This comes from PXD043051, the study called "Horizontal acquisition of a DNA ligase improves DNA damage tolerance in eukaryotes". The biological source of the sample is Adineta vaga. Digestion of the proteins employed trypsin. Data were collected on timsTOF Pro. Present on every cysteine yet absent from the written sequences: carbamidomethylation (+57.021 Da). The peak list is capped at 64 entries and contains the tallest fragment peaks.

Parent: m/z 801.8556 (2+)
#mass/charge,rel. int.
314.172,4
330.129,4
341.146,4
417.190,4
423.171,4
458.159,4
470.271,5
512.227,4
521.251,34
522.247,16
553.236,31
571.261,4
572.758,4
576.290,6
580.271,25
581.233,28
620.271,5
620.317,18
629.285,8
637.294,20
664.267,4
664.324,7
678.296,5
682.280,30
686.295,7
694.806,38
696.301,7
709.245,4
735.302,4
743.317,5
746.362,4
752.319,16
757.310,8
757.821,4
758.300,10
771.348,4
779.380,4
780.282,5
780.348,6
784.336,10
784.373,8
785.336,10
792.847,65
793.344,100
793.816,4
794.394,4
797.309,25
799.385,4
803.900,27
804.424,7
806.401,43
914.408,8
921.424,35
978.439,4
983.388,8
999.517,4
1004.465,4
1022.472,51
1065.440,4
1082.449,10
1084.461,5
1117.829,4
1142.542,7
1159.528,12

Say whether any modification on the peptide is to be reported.
Negative.

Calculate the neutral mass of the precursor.
1601.697 Da, calculated as (m/z − 1.00728) × 2.

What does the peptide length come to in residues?
Residues: 13.

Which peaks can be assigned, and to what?
521.251 y4
620.317 y5 +V
806.401 y6 +W
921.424 y7 +D
1022.472 y8 +T
1159.528 y9 +H
580.271 y9(2+)
637.294 y10(2+) +N
694.806 y11(2+) +D
752.319 y12(2+) +D
330.129 b3 +VDD
581.233 b5 +NH
682.280 b6 +T
797.309 b7 +D
983.388 b8 +W
1082.449 b9 +V
417.190 y3-17
1004.465 y8-18
571.261 y9-18(2+)
686.295 y11-17(2+)
743.317 y12-18(2+)
664.267 b6-18
780.282 b7-17
1065.440 b9-17
553.236 a5
792.847 precursor-18(2+)
793.344 precursor-17(2+)

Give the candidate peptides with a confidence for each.
VDDNHTDWVSCVR [99%]

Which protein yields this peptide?
Small ribosomal subunit protein RACK1 (EDS130_LOCUS588, A0A813XEJ9, Adineta ricciae), residues 150 to 162.

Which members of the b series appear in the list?
b3, b5, b6, b7, b8 and b9.

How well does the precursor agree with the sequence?
Against the calculated m/z of 801.8519, the error is +4.6 ppm.

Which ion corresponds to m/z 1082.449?
What appears at m/z 1082.449 is b9, namely the first 9 residues (VDDNHTDWV), charge 1+.